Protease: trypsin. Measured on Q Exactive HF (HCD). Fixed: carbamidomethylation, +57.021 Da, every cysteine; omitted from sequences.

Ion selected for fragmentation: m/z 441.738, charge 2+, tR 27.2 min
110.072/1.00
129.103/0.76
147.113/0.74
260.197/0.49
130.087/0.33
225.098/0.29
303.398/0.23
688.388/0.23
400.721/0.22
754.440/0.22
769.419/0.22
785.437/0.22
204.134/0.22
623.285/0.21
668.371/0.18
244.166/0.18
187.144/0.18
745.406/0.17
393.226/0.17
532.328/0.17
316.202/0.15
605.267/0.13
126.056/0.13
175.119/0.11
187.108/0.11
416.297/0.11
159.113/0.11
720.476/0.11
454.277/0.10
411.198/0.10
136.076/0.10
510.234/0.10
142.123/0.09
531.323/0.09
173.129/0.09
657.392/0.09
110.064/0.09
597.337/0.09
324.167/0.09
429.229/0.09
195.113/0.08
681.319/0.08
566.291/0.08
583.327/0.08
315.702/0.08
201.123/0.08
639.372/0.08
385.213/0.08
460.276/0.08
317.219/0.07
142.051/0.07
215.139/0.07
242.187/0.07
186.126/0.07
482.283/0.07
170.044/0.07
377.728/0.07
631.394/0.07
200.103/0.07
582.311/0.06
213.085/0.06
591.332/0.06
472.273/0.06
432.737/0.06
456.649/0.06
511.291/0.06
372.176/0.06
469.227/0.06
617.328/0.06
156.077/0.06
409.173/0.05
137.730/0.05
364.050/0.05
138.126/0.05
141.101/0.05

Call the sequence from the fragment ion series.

A precursor at m/z 441.738 with charge 2+ means a neutral mass of 881.461 Da.

From a start of water plus a proton (19.018), the y ions read from the C-terminal end:
y1 147.113: +128.095 = K
y2 260.197: +113.084 = L/I
y4 472.273: +212.076 = tentatively D + P, order unknown
y? 745.406: +273.133 = tentatively C(+57.02) + L/I, order unknown
Delta (MH+ - last y): 137.06 = H

Series: b; read from: N-terminus; start: a proton (1.007):
b2 225.098: +224.091 = tentatively H + S, order unknown
b3 324.167: +99.069 = V
b4 411.198: +87.031 = S
b6 623.285: +212.087 = tentatively D + P, order unknown
Going from the last b ion to the whole peptide (MH+ minus water): 241.17 = tentatively K + L/I, order unknown

Across the two ladders, b 225.098 to the complement of y 745.406: 87.03 = S

Reading, N- to C-terminus: HSVS<gap 212.087>LK (unresolved stretches are given as masses). I and L are not distinguished.

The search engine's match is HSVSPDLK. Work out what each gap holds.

The gap of 212.087 is PD, calculated 212.080.
Whole peptide: calculated 881.461 Da, measured 881.461.

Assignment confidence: very high
Peaks accounted for:
110.07	imm(H)
129.10	y1-H2O
147.11	y1
260.20	y2
130.09	y1-NH3
225.10	b2
623.29	b6
745.41	y7
605.27	b6-H2O
411.20	b4
324.17	b3
242.19	y2-H2O
472.27	y4
432.74	prec-H2O²⁺